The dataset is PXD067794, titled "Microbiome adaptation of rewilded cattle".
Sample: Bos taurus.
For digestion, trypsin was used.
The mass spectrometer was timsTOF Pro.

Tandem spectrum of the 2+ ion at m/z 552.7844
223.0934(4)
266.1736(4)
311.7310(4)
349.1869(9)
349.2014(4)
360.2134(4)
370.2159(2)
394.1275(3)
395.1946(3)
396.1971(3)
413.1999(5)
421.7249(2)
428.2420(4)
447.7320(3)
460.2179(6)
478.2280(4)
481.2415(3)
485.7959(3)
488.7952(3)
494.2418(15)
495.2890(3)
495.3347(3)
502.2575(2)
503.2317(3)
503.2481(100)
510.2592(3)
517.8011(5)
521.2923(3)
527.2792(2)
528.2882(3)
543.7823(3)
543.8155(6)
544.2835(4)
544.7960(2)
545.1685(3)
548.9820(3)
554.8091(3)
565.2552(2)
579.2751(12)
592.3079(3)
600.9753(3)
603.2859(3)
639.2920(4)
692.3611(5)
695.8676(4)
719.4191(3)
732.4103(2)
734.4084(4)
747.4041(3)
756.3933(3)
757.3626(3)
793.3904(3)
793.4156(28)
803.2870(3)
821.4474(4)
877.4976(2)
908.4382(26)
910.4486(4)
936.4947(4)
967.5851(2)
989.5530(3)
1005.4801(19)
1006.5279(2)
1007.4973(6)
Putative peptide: VPDTITEW(ox)K (75%)
Peak identities: 349.1869: y2 | 478.2280: y3 | 579.2751: y4 | 692.3611: y5 | 793.4156: y6 | 908.4382: y7 | 1005.4801: y8 | 503.2481: y8++ | 413.1999: b4 | 460.2179: y3-H2O | 494.2418: y8-H2O++ | 395.1946: b4-H2O | 543.7823: p-H2O++ | 544.2835: p-H2O++ 13C